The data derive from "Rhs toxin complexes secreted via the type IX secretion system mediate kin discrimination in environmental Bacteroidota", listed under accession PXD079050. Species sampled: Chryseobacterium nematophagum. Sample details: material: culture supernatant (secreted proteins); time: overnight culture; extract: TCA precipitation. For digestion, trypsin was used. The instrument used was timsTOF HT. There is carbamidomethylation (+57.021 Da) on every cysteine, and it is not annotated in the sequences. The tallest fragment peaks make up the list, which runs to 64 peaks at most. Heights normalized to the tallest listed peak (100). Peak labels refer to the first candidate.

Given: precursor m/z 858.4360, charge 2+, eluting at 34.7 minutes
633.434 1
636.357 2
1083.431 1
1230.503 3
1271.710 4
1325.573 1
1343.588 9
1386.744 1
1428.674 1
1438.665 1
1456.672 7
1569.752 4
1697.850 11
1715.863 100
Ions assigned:
633.434,y5
1271.710,y10
636.357,y10^2
1386.744,y11
1083.431,b9
1230.503,b10
1343.588,b11
1456.672,b12
1569.752,b13
1325.573,b11-H2O
1438.665,b12-H2O
1428.674,a12
1715.863,precursor
Best candidate: EAEDHTERDFLILK
ID confidence: 0.99
Molecular formula: C75H118N20O26
Calculated monoisotopic mass: 1714.8526 Da
Matched intensity: 93%